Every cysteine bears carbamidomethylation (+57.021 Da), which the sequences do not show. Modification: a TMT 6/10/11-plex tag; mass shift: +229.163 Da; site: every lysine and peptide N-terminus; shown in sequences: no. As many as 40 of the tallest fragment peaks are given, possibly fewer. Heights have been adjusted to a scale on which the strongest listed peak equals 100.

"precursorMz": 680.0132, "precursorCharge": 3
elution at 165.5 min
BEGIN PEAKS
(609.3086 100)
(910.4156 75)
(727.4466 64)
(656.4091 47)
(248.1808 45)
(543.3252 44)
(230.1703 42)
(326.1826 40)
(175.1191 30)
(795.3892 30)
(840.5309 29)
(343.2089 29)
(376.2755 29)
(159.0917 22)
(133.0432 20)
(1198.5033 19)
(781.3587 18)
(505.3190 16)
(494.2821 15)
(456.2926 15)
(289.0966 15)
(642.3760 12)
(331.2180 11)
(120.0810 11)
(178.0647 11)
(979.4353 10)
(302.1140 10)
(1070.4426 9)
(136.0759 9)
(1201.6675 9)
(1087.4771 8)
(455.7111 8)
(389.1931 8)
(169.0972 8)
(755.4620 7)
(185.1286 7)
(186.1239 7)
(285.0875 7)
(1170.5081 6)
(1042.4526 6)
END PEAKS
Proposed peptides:
1. TYDWDCQLALSLPAR, almost certain
Chemical formula: C88[13C]4H141N22[15N]O27S | Explained intensity: 77% | Bond coverage: 13 of 14 | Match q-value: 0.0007 | Precursor neutral mass: 2037.018 Da | Peptide ends: one end was not made by the enzyme | Order not shown by the fragments: P13-A14
Peak labels:
133.0432	immonium C(cam)
136.0759	immonium Y
159.0917	immonium W
169.0972	int PA
175.1191	y1
185.1286	int LA
230.1703	cleaved tag
289.0966	int CQ
302.1140	int DW
326.1826	y3-17
331.2180	b1
343.2089	y3
456.2926	y4
494.2821	b2
543.3252	y5
609.3086	b3
656.4091	y6
727.4466	y7
795.3892	b4
840.5309	y8
910.4156	b5
1042.4526	a6
1070.4426	b6
1170.5081	a7
1198.5033	b7

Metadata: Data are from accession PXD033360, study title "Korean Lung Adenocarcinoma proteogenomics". The sample is from Homo sapiens. Sample details: material: lung tissue; clinical group: never-smoker lung adenocarcinoma without EGFR or ALK alteration; extract: tryptic peptides, high-pH reversed-phase fraction, global proteome; fraction: 19. Protein cleavage by trypsin. Spectra were acquired by HCD fragmentation; the instrument was Q Exactive.